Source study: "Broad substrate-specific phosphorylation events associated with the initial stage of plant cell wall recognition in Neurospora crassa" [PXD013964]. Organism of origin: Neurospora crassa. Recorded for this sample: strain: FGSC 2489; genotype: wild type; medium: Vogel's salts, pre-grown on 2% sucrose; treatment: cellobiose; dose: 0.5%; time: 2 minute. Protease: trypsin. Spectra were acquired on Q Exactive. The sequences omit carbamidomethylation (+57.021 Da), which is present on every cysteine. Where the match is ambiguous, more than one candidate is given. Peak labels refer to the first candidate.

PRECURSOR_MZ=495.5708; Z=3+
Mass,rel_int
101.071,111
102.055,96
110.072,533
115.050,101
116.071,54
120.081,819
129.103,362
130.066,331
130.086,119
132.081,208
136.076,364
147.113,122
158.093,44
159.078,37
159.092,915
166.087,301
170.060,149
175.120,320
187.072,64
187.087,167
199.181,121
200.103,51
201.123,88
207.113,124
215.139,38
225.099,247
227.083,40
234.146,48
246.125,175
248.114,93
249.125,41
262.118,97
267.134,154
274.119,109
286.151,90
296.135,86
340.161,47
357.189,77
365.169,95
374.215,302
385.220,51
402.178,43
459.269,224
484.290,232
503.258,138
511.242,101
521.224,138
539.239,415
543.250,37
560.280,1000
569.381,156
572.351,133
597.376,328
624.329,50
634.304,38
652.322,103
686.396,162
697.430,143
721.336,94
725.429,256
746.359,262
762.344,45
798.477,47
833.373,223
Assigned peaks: imm Q (101.071) | imm E (102.055) | imm H (110.072) | y1-NH3+ (158.093) | SA internal (159.078) | imm W (159.092) | y1+ (175.120) | GE internal (187.072) | AQ internal (200.103) | IS internal (201.123) | b2+ (225.099) | SW-CO internal (246.125) | SW internal (274.119) | y2-NH3+ (286.151) | b3+ (296.135) | y3-NH3+ (357.189) | y6-NH3++ (365.169) | y3+ (374.215) | SAWG internal (402.178) | y4+ (503.258) | a5+ (511.242) | b5-H2O+ (521.224) | b5+ (539.239) | y5-NH3+ (543.250) | y5+ (560.280) | a6+ (624.329) | b6+ (652.322) | y6+ (746.359)
ID: HSAWGISWGEAQR
Probability correct: 99%
PTMs: none | Monoisotopic mass: 1483.6957 Da | Mass error: -3.4 ppm | Intensity explained: 49% | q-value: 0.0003 | Source protein: Homoserine O-acetyltransferase (met-5, Q1K8F9) | Residues: 127-139 | Precursor neutral mass: 1483.691 Da | Residues the ladder does not order: H1-S2, W4-G5, A11-Q12